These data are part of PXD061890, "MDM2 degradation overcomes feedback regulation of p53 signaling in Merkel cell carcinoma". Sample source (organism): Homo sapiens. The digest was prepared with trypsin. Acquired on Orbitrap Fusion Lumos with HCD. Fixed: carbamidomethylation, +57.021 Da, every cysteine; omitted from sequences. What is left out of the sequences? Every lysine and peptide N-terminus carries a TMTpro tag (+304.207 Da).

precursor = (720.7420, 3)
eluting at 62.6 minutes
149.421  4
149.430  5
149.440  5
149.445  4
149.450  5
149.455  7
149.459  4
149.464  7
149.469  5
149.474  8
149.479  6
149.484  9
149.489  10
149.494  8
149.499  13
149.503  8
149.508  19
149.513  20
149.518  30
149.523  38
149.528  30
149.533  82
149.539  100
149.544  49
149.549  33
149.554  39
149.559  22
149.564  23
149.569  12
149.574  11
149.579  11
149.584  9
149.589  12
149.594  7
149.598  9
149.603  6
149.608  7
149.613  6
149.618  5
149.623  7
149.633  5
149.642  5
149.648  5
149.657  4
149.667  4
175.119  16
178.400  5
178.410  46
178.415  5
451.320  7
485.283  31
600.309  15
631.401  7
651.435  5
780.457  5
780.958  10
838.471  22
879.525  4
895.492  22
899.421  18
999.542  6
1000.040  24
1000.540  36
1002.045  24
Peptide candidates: {"QIFSVILRPSDDNPVR": "fairly high"}
Modified residues: only the fixed ones
Molecular formula: C90[13C]7H159N25[15N]2O28
Theoretical neutral mass: 2159.2023 Da
Share of listed intensity explained: 14%
Bond coverage: 7 of 15
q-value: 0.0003
Protein's organism: Homo sapiens
Order not fixed by the main ion series: Q1-S4, I6-R8, P9-D11, P14-V15
Peak annotations: 485.283 y4 | 895.492 b13^2 | 838.471 b12^2 | 899.421 y8 | 175.119 y1 | 600.309 y5 | 780.958 b11^2 | 631.401 b8^2 | 780.457 b4 | 879.525 b5